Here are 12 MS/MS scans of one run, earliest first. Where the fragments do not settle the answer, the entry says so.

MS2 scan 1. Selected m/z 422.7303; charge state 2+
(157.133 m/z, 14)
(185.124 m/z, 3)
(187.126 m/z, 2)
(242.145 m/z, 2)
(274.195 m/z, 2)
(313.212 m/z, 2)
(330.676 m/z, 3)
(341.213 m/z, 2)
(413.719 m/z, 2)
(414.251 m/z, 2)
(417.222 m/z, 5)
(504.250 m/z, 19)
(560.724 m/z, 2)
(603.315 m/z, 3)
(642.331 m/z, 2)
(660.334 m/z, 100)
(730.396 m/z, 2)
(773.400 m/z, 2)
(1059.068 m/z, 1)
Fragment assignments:
417.222	y3
504.250	y4
603.315	y5
660.334	y6
330.676	y6²⁺
773.400	y7
185.124	b2
242.145	b3
341.213	b4
642.331	y6-H2O
157.133	a2
413.719	precursor-H2O²⁺
Best hit: AIGVSNQR
Chance of being right: 99%
Also possible: none close
Mods: none

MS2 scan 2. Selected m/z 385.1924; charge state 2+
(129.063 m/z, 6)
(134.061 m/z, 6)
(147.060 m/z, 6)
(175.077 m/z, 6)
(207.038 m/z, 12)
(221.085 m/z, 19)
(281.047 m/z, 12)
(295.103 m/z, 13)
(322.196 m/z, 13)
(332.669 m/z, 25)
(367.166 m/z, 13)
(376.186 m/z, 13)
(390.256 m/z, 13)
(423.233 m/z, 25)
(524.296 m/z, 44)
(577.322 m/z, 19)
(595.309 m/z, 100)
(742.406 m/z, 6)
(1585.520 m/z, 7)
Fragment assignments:
322.196	y2
423.233	y3
524.296	y4
595.309	y5
175.077	b2
577.322	y5-H2O
332.669	y6-H2O²⁺
376.186	precursor-H2O²⁺
Best hit: SSATTFR
Chance of being right: 99%
Also possible: none close
Mods: none

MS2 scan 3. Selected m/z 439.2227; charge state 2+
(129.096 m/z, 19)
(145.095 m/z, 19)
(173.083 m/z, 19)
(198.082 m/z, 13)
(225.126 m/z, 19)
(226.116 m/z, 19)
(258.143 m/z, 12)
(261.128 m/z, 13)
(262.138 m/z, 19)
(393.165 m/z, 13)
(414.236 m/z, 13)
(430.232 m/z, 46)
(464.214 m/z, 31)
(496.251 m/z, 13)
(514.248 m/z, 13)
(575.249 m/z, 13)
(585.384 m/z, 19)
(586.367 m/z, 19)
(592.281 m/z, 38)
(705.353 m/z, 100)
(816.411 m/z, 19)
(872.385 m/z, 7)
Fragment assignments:
262.138	y2
393.165	y3
464.214	y4
592.281	y5
705.353	y6
414.236	b4
575.249	y5-NH3
145.095	a2
430.232	precursor-H2O²⁺
Best hit: ATLQAMDK
Chance of being right: 99%
Also possible: none close
Mods: none

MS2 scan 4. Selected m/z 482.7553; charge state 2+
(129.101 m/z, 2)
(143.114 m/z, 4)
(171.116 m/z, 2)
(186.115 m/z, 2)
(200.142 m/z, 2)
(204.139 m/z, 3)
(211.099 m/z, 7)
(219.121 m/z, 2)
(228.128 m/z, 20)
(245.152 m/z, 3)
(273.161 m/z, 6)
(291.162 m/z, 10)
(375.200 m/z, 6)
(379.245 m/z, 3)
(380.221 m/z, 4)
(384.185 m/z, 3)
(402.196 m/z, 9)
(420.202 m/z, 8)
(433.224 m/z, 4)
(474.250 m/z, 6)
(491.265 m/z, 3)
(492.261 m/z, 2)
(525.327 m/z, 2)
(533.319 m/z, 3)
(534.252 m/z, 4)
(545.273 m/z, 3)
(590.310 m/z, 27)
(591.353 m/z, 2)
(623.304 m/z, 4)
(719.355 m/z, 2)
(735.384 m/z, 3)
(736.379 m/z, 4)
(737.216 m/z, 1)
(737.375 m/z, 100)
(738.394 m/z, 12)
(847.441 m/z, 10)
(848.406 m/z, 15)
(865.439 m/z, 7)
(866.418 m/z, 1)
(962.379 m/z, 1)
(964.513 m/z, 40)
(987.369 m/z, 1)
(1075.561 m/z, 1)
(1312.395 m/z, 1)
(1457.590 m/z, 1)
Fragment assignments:
204.139	y2
291.162	y3
420.202	y4
590.310	y6
737.375	y7
865.439	y8
433.224	y8²⁺
228.128	b2
375.200	b3
129.101	y1-H2O
273.161	y3-H2O
402.196	y4-H2O
719.355	y7-H2O
847.441	y8-H2O
848.406	y8-NH3
211.099	b2-NH3
200.142	a2
474.250	precursor-NH3²⁺
964.513	precursor
143.114	GI-CO internal
171.116	GI internal
Best hit: VQFGIESGK
Chance of being right: 99%
Also possible: none close
Mods: none

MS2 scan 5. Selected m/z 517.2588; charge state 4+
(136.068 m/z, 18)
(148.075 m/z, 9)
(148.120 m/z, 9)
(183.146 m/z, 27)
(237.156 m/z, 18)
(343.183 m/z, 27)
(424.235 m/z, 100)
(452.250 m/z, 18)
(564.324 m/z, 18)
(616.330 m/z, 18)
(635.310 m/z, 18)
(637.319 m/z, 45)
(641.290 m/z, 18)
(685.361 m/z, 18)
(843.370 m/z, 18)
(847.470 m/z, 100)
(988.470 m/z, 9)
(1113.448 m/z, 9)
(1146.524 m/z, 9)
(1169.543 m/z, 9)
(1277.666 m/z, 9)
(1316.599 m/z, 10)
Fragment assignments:
424.235	y7²⁺
847.470	b7
Best hit: YLLTVC(+57.02)PDAWKTESNIR
Chance of being right: 60%
Also possible: NPNAPMLPPPKNKEDFEK (5%)

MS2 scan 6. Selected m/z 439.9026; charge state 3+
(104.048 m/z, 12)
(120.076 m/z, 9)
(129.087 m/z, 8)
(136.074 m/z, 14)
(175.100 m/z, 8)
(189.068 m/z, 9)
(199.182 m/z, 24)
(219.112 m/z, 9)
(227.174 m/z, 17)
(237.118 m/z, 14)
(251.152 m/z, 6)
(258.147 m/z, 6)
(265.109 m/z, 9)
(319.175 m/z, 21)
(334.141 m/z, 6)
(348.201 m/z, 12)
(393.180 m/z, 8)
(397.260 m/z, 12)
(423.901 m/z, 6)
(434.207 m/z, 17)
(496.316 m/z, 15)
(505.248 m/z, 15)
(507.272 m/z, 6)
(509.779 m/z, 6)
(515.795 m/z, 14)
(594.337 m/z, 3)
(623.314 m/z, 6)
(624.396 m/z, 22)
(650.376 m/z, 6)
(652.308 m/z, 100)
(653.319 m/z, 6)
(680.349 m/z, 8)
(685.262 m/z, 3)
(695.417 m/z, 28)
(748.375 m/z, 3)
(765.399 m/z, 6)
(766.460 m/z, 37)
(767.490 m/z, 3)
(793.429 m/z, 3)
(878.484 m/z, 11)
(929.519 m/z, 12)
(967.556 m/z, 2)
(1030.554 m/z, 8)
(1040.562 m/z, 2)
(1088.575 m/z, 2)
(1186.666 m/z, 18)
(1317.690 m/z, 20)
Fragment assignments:
397.260	y3
496.316	y4
624.396	y5
695.417	y6
348.201	y6²⁺
766.460	y7
929.519	y8
1030.554	y9
515.795	y9²⁺
1186.666	y11
189.068	b2
507.272	y9-NH3²⁺
1317.690	precursor
258.147	GVT internal
434.207	YAAQ internal
136.074	immonium Y
Best hit: MGVTYAAQVHLK
Chance of being right: 99%
Also possible: none close
Mods: none

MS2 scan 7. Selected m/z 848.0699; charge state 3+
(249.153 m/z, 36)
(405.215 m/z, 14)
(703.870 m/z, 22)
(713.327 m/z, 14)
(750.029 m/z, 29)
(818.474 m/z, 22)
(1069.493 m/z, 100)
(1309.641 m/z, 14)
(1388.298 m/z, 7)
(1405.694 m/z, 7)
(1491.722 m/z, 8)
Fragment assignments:
1069.493	y19²⁺
405.215	b4
Best hit: SFLGGFFGPIC(+57.02)EIDVVLNDGETR
Chance of being right: 60%
Also possible: none close

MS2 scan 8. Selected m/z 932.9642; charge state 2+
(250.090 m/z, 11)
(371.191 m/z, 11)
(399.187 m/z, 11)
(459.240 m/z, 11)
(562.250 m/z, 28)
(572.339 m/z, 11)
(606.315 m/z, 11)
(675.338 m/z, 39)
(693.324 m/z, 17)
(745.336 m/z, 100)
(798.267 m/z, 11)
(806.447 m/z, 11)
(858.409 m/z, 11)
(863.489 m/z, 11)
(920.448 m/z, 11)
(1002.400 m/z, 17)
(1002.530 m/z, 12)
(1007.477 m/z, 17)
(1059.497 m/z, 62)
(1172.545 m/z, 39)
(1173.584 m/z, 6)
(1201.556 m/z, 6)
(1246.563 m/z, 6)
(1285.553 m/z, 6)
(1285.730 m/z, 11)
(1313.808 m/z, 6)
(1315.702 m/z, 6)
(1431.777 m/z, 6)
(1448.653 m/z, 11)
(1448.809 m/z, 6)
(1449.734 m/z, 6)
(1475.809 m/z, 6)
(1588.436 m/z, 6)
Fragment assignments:
745.336	y7
858.409	y8
1059.497	y11
1172.545	y12
1448.653	y14
693.324	b6
806.447	b7
920.448	b9
1007.477	b10
399.187	b4-H2O
562.250	b5-H2O
675.338	b6-H2O
Best hit: ESSIYLIGGSIPEEDAGK
Chance of being right: 90%
Also possible: none close
Mods: none

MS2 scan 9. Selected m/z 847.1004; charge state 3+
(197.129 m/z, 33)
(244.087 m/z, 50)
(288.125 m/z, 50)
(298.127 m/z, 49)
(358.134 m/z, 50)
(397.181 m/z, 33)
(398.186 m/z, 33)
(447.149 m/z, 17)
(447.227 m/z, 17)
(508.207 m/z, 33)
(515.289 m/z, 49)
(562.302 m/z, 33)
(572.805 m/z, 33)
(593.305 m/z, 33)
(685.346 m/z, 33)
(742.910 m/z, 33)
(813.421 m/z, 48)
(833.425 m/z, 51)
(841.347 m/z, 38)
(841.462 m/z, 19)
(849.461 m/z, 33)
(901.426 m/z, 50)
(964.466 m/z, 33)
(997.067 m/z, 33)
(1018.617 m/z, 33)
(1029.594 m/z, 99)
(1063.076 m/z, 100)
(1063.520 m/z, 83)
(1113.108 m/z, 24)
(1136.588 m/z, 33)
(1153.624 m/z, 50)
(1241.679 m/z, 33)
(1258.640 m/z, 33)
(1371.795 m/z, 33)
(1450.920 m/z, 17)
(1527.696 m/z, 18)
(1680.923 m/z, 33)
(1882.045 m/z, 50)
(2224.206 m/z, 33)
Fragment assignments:
833.425	y7
1029.594	y9
515.289	y9²⁺
572.805	y10²⁺
1258.640	y11
742.910	y13²⁺
1680.923	y15
1882.045	y17
1063.076	y19²⁺
2224.206	y20
298.127	b2-H2O
397.181	b3-H2O
841.347	b7-H2O
288.125	a2
197.129	PV internal
358.134	DQN internal
Best hit: EWVDQNSPVLLNDPVLC(+57.02)DVAKK
Chance of being right: 90%
Also possible: none close
Mods: carbamidomethylation on C17

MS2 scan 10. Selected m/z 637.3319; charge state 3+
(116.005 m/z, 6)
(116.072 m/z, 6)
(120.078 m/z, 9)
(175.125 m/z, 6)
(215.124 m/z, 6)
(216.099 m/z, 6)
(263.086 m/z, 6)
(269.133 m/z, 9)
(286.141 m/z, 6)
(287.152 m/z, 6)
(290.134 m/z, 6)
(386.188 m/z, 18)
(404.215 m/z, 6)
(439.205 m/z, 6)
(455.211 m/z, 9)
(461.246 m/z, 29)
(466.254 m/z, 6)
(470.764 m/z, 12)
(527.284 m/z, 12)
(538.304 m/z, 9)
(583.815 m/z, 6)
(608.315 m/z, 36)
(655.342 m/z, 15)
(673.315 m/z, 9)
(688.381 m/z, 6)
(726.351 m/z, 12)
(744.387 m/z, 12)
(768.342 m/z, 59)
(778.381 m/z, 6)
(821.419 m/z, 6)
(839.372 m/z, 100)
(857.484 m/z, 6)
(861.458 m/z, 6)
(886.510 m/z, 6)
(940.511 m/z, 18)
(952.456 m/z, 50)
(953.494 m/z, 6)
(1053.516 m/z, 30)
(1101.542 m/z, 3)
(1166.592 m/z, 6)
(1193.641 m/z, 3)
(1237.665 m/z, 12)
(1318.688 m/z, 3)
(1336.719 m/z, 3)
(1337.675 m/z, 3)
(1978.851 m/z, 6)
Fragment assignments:
175.125	y1
404.215	y3
461.246	y4
608.315	y5
768.342	y6
839.372	y7
952.456	y8
1053.516	y9
1166.592	y10
583.815	y10²⁺
1237.665	y11
1336.719	y12
861.458	y16²⁺
744.387	b8
857.484	b9
286.141	y2-NH3
1318.688	y12-H2O
655.342	b7-H2O
726.351	b8-H2O
940.511	b10-H2O
216.099	NT internal
120.078	immonium F
Best hit: STVNTAVALTLAC(+57.02)FGTQR
Chance of being right: 99%
Also possible: none close
Mods: carbamidomethylation on C13

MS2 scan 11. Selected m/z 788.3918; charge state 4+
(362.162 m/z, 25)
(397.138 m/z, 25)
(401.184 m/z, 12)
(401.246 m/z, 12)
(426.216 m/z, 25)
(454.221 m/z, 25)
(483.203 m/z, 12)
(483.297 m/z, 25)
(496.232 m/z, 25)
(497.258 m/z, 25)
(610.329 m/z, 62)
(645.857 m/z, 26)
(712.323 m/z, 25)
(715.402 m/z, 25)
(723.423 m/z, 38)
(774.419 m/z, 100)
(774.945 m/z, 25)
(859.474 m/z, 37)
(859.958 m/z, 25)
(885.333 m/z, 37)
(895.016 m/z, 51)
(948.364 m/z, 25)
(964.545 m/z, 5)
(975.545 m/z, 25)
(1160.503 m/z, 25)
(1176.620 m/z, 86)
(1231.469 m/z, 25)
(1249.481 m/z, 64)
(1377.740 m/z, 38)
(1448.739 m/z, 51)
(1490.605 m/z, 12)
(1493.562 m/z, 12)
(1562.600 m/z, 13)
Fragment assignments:
497.258	y4
610.329	y5
723.423	y6
964.545	y8
1176.620	y10
645.857	y11²⁺
1377.740	y12
1448.739	y13
774.419	y14²⁺
859.474	y16²⁺
895.016	y17²⁺
948.364	b9
1249.481	b12
1490.605	b15
1231.469	b12-H2O
483.297	QLLQ internal
Best hit: MVNSVEGC(+57.02)ADDALAGLVASNPDLQLLQGHR
Chance of being right: 90%
Also possible: none close
Mods: carbamidomethylation on C8

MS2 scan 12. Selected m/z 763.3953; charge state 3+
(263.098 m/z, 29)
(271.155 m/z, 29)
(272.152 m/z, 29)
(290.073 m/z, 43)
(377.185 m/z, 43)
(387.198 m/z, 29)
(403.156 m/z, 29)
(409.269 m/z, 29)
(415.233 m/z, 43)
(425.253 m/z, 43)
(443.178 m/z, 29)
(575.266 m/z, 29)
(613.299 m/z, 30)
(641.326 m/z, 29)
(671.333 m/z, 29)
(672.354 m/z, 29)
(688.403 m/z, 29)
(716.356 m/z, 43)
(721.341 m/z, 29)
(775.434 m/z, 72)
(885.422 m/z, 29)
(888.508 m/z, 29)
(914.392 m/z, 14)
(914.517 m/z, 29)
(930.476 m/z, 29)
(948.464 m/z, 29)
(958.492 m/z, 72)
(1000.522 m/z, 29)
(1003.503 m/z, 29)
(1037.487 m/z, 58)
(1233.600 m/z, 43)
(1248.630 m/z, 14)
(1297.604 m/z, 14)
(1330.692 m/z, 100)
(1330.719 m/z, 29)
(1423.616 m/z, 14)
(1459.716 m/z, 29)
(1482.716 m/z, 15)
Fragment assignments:
775.434	y6
888.508	y7
1233.600	y10
1330.692	y11
1459.716	y12
387.198	b3
716.356	b6
958.492	b8
721.341	y12-H2O²⁺
1037.487	b9-H2O
930.476	a8
403.156	LC(+57.02)E internal
Best hit: LLC(+57.02)ESLLEPGC(+57.02)QLESLWIK
Chance of being right: 90%
Also possible: none close
Mods: carbamidomethylation on C3 and carbamidomethylation on C11

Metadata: Protease: trypsin.